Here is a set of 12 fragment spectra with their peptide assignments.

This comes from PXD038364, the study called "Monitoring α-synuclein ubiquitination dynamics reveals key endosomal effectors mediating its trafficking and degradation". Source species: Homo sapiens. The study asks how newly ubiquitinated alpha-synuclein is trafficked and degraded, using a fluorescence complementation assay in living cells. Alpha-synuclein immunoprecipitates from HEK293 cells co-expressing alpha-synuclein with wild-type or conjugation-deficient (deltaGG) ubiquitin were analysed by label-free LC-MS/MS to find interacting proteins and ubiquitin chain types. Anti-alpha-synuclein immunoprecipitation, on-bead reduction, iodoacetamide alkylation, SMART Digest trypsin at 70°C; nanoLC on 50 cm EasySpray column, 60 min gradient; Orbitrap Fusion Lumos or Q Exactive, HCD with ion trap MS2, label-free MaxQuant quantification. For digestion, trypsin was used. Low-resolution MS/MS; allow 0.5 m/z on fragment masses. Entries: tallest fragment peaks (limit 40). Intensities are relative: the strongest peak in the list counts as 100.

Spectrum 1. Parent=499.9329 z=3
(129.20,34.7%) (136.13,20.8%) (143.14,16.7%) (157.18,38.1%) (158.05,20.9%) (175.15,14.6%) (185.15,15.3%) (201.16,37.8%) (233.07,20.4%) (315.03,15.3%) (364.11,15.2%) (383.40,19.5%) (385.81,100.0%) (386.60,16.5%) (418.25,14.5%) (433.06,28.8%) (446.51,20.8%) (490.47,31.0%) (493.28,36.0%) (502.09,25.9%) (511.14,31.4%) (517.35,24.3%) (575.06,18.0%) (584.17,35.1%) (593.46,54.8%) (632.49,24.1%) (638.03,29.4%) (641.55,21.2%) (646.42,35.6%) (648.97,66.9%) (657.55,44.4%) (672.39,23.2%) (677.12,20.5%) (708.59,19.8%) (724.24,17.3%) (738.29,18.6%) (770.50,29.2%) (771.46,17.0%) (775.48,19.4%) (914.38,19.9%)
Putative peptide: ALQSLAC[+125.0477]GKPTQR, 90%
Observed mass: 1496.777 Da
Marked peaks: 175.15 is y1, 914.38 is y7, 493.28 is y8 2+, 593.46 is y10 2+, 657.55 is y11 2+, 185.15 is b2, 584.17 is b6, 490.47 is b9-H2O 2+, 157.18 is a2 or y1-H2O

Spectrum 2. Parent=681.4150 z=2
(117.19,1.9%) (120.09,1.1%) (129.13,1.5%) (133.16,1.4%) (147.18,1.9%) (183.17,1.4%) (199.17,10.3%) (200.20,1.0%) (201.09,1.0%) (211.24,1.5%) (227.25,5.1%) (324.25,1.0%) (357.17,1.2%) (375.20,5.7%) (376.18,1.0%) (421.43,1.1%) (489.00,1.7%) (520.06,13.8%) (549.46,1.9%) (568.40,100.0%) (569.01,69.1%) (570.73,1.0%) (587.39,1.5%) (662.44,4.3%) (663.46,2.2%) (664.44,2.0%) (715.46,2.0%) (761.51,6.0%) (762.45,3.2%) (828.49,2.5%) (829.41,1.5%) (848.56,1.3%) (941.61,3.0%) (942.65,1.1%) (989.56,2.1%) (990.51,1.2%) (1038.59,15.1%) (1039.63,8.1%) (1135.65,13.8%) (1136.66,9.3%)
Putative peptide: LLPPLLQIVC[+125.0477]K, 90%
Observed mass: 1360.815 Da
Marked peaks: 147.18 is y1, 375.20 is y2, 587.39 is y4, 828.49 is y6, 941.61 is y7, 1038.59 is y8, 520.06 is y8 2+, 1135.65 is y9, 568.40 is y9 2+, 227.25 is b2, 199.17 is a2, 376.18 is y2 iso1, 829.41 is y6 iso1, 942.65 is y7 iso1, 1039.63 is y8 iso1, 1136.66 is y9 iso1

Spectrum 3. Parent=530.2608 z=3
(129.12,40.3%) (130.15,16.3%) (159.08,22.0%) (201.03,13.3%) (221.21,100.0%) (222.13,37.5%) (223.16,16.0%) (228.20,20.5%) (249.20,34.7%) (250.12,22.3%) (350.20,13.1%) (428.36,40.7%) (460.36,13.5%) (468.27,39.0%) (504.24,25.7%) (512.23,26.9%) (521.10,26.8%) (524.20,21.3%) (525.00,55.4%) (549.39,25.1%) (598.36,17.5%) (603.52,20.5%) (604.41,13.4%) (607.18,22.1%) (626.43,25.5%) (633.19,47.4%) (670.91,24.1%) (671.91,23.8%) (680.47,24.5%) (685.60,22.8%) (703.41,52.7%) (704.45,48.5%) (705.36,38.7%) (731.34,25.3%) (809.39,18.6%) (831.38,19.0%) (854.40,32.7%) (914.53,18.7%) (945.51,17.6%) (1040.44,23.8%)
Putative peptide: KTFTAWC[+125.0477]NSHLR, 90%
Observed mass: 1587.761 Da
Marked peaks: 512.23 is y4, 626.43 is y5, 854.40 is y6, 1040.44 is y7, 521.10 is y7 2+, 607.18 is y9 2+, 680.47 is y10 2+, 549.39 is b5, 460.36 is b4-H2O, 945.51 is b7-H2O, 159.08 is Imm-W

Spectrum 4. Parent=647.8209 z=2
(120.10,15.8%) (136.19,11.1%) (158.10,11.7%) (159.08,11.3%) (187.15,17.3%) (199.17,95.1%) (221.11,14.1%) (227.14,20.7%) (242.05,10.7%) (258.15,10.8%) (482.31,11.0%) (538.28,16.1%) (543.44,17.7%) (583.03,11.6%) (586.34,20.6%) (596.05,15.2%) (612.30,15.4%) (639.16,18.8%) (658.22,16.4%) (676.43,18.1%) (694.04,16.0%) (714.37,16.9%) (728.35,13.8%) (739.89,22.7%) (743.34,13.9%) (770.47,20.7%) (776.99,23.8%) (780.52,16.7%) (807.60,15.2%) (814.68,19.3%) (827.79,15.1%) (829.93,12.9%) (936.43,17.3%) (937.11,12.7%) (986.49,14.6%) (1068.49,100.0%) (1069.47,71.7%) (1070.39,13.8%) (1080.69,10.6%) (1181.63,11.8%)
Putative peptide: IISDNLTYC[+125.0477]K, 90%
Observed mass: 1293.627 Da
Marked peaks: 538.28 is y3, 1068.49 is y8, 1181.63 is y9, 227.14 is b2, 543.44 is b5, 199.17 is a2, 136.19 is Imm-Y, 1069.47 is y8 iso1

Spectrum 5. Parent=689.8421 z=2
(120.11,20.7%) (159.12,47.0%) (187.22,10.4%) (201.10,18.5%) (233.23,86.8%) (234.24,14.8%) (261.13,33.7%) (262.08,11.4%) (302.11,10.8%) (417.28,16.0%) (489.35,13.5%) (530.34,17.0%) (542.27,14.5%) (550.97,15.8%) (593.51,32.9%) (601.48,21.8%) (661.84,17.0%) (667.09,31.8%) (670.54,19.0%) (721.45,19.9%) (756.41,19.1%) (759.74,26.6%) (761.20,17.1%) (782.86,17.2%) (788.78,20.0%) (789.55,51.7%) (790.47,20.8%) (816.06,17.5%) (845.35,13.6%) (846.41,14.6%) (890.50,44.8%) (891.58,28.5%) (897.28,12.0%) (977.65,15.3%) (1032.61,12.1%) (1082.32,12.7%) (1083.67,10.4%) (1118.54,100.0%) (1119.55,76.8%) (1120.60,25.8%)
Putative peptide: FIC[+125.0477]TTSAIQNR, 90%
Observed mass: 1377.670 Da
Marked peaks: 417.28 is y3, 530.34 is y4, 601.48 is y5, 789.55 is y7, 890.50 is y8, 1118.54 is y9, 261.13 is b2, 489.35 is b3, 550.97 is y9-H2O 2+, 233.23 is a2, 790.47 is y7 iso1, 891.58 is y8 iso1, 1119.55 is y9 iso1

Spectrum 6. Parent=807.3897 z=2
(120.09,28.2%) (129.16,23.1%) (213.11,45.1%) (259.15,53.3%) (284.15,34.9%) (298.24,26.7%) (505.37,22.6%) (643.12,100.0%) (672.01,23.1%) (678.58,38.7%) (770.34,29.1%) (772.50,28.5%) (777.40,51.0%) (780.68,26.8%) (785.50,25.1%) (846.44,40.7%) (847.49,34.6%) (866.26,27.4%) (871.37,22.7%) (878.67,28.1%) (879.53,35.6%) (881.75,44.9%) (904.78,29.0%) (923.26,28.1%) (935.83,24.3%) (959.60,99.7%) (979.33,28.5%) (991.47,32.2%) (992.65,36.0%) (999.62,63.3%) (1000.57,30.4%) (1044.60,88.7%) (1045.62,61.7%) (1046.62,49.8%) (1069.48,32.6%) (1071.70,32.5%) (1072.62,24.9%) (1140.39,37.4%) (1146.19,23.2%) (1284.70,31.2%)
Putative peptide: EEAPDILC[+125.0477]LQETK, 90%
Observed mass: 1612.765 Da
Marked peaks: 505.37 is y4, 846.44 is y6, 959.60 is y7, 1284.70 is y10, 643.12 is y10 2+, 678.58 is y11 2+, 259.15 is b2, 129.16 is y1-H2O

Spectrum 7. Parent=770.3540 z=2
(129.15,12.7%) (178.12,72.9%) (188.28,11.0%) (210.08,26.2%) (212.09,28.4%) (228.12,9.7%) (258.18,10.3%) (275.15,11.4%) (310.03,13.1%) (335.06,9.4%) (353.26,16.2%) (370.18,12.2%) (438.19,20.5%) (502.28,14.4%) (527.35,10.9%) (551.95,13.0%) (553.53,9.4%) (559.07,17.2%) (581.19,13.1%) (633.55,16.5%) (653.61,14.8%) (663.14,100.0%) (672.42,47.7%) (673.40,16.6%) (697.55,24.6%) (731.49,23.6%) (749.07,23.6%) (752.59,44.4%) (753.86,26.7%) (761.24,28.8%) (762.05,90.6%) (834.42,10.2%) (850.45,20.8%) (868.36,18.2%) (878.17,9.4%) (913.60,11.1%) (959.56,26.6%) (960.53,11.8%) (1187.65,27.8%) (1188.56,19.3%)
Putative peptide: NTHC[+125.0477]SSLPHYQK, 90%
Observed mass: 1538.693 Da
Marked peaks: 275.15 is y2, 438.19 is y3, 672.42 is y5, 959.56 is y8, 1187.65 is y9, 663.14 is y10 2+, 353.26 is b3, 581.19 is b4, 868.36 is b7, 551.95 is b9 2+, 633.55 is b10 2+, 697.55 is b11 2+, 129.15 is y1-H2O, 258.18 is y2-NH3, 850.45 is b7-H2O, 188.28 is a2, 761.24 is p-H2O 2+, 673.40 is y5 iso1, 960.53 is y8 iso1, 1188.56 is y9 iso1

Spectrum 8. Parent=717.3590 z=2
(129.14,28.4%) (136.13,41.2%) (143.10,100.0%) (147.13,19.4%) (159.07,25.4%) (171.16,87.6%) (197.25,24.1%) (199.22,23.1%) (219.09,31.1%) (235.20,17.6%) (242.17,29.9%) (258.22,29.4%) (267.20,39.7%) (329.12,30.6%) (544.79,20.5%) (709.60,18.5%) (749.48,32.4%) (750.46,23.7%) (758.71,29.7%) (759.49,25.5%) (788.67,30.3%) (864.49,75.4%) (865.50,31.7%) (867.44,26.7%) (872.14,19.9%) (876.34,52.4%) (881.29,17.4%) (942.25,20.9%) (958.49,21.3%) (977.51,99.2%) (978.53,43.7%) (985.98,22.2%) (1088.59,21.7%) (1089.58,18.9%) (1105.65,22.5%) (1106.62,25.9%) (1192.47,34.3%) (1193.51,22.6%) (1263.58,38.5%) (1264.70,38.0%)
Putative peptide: AVASQLDC[+125.0477]NFLK, 90%
Observed mass: 1432.703 Da
Marked peaks: 147.13 is y1, 749.48 is y5, 864.49 is y6, 977.51 is y7, 1105.65 is y8, 1192.47 is y9, 1263.58 is y10, 171.16 is b2, 242.17 is b3, 329.12 is b4, 129.14 is y1-H2O, 1088.59 is y8-NH3, 143.10 is a2, 865.50 is y6 iso1, 978.53 is y7 iso1, 1089.58 is y8-NH3 iso1, 1193.51 is y9 iso1, 1264.70 is y10 iso1

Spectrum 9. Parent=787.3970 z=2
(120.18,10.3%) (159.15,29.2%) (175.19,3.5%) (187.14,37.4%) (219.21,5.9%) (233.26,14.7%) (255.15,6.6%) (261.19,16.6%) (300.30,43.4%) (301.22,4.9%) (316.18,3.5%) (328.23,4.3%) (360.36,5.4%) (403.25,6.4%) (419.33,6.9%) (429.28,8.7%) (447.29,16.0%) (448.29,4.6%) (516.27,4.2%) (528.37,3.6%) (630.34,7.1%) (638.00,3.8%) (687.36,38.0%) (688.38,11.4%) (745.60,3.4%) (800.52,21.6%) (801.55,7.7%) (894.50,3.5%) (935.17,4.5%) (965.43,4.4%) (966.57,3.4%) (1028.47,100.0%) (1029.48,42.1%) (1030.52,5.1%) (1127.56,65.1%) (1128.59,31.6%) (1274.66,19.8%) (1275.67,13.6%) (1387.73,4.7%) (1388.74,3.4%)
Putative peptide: SVLFVC[+125.0477]LGNIC[+125.0477]R, 90%
Observed mass: 1572.779 Da
Marked peaks: 175.19 is y1, 403.25 is y2, 516.27 is y3, 630.34 is y4, 687.36 is y5, 800.52 is y6, 1028.47 is y7, 1127.56 is y8, 1274.66 is y9, 638.00 is y9 2+, 1387.73 is y10, 187.14 is b2, 300.30 is b3, 447.29 is b4, 429.28 is b4-H2O, 528.37 is b5-H2O, 159.15 is a2, 419.33 is a4, 120.18 is Imm-F, 448.29 is b4 iso1, 688.38 is y5 iso1, 801.55 is y6 iso1, 1029.48 is y7 iso1, 1128.59 is y8 iso1, 1275.67 is y9 iso1, 1388.74 is y10 iso1

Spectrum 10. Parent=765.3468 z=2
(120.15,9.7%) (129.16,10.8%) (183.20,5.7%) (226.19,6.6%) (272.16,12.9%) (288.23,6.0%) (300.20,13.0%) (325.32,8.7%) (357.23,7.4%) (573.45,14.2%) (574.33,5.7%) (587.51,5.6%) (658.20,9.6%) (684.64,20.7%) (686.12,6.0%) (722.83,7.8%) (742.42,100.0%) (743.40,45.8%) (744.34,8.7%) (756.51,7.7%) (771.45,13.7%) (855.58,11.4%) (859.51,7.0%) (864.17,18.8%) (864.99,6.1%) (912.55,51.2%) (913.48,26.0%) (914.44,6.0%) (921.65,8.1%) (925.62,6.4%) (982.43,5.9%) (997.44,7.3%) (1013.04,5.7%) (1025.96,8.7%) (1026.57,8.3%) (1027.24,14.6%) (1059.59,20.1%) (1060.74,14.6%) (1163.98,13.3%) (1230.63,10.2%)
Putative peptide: AC[+125.0477]GNFGIPC[+125.0477]ELR, 90%
Observed mass: 1528.679 Da
Marked peaks: 288.23 is y2, 742.42 is y5, 855.58 is y6, 912.55 is y7, 1059.59 is y8, 587.51 is y9 2+, 1230.63 is y10, 300.20 is b2, 357.23 is b3, 658.20 is b6-NH3, 771.45 is b7-NH3, 272.16 is a2, 756.51 is p-H2O 2+, 120.15 is Imm-F, 743.40 is y5 iso1, 913.48 is y7 iso1, 1060.74 is y8 iso1

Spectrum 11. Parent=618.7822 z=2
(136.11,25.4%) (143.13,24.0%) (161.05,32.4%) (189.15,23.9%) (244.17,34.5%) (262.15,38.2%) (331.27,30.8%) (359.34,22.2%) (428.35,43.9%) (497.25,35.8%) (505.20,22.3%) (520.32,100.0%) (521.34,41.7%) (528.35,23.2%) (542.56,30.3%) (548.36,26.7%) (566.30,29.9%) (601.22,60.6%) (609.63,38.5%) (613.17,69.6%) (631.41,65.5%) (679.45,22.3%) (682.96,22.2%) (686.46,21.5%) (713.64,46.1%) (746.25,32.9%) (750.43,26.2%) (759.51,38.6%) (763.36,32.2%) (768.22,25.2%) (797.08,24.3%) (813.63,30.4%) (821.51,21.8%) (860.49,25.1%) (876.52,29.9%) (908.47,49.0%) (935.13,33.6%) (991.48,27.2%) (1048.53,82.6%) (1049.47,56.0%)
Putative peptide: STGC[+125.0477]DFAVSPK, 90%
Observed mass: 1235.550 Da
Marked peaks: 244.17 is y2, 331.27 is y3, 763.36 is y7, 991.48 is y8, 1048.53 is y9, 189.15 is b2, 566.30 is y10-H2O 2+, 161.05 is a2, 609.63 is p-H2O 2+, 1049.47 is y9 iso1

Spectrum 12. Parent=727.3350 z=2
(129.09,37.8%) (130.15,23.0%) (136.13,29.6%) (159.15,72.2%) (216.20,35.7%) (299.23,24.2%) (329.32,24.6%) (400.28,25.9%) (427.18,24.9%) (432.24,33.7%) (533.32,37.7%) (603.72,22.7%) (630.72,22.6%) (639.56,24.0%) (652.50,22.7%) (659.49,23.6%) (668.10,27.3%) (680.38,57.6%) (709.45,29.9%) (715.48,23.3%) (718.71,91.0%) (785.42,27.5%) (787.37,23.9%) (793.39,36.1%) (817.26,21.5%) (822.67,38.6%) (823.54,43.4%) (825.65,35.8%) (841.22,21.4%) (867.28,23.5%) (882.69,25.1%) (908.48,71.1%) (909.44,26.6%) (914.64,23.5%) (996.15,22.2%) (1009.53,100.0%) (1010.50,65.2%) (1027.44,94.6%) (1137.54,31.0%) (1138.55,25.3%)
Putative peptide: TGGTQTDLFTC[+125.0477]GK, 90%
Observed mass: 1452.655 Da
Marked peaks: 432.24 is y3, 533.32 is y4, 680.38 is y5, 793.39 is y6, 908.48 is y7, 1009.53 is y8, 1137.54 is y9, 159.15 is b2, 216.20 is b3, 129.09 is y1-H2O, 639.56 is y11-H2O 2+, 668.10 is y12-H2O 2+, 299.23 is b4-H2O, 427.18 is b5-H2O, 718.71 is p-H2O 2+, 909.44 is y7 iso1, 1010.50 is y8 iso1, 1138.55 is y9 iso1